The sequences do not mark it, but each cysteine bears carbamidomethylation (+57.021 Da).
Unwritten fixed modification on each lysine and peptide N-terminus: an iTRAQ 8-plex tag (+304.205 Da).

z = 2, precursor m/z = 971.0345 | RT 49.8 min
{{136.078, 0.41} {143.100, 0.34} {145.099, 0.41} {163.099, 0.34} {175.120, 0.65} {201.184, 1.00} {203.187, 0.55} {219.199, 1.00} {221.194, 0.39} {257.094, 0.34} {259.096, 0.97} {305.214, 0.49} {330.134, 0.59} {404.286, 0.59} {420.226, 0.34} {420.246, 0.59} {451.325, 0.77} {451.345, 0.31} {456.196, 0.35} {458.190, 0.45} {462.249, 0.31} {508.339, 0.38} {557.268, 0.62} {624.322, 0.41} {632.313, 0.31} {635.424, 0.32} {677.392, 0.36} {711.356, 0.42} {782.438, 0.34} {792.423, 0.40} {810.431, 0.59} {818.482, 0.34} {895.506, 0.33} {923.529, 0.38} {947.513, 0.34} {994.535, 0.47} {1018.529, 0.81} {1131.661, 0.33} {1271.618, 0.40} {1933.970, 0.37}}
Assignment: DGFSVIAEYFGK (confidence 99%)
Modifications: only the fixed ones; Matched intensity: 33%; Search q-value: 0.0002; Observed mass: 1940.054 Da
Peak identities: 136.078 imm(Y) | 305.214 whole tag | 420.246 b1 | 451.325 y1 | 508.339 y2 | 624.322 b3 | 711.356 b4 | 782.438 a5 | 792.423 b5-18 | 810.431 b5 | 818.482 y4 | 923.529 b6 | 947.513 y5 | 994.535 b7

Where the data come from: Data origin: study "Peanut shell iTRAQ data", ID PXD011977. Sample species: Arachis hypogaea. Recorded for this sample: run type: fraction series; material: shell; extract: high-pH reversed-phase peptide fraction; itraq channels: mixed treatment conditions. Proteins were subjected to digestion with trypsin. Measured on TripleTOF 5600.